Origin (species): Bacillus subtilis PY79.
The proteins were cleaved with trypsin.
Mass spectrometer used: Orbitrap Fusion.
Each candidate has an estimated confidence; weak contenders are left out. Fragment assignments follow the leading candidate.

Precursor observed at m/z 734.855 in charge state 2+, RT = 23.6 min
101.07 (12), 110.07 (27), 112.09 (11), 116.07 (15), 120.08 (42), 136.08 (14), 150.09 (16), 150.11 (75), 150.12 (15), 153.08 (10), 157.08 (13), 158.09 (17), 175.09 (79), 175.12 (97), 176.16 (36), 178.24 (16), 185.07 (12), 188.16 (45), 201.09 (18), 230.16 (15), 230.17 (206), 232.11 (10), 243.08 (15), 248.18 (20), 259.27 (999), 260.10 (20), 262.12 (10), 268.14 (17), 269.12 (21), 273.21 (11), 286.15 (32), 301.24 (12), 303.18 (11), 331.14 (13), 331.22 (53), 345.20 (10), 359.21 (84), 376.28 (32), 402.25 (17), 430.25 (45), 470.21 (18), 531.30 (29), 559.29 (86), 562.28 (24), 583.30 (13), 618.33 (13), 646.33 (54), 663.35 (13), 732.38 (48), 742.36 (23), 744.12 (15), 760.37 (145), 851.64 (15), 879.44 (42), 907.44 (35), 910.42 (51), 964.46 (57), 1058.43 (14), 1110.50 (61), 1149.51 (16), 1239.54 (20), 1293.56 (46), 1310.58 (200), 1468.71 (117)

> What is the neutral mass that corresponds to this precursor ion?
1467.695 Da, obtained as 2 × (m/z − 1.00728).

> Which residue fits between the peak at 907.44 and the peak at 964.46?
The separation is 57.02, consistent with glycine (G) at residue mass 57.02.

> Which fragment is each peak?
ion	m/z
imm(Q)	101.07
imm(R-17)	112.09
imm(F)	120.08
y1-17	158.09
y1	175.12
intact tag	230.17
y2-17	286.15
y2	303.18
a1	331.22
b1	359.21
a2	402.25
b2	430.25
a3	531.30
b3	559.29
y4	562.28
a4	618.33
b4	646.33
a5	732.38
b5-18	742.36
b5	760.37
a6	879.44
b6	907.44
y7	910.42
b7	964.46
y9	1110.50
b8-17	1149.51
precursor	1468.71

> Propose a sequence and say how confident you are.
[TMT6plex]-EAESNFGW[Oxidation]QR, probability 0.90

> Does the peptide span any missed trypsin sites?
The peptide contains none.

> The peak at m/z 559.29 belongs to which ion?
For m/z 559.29, the assignment is b3: the first 3 residues (EAE), charge 1+.

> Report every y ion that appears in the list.
y1, y2, y4, y7 and y9.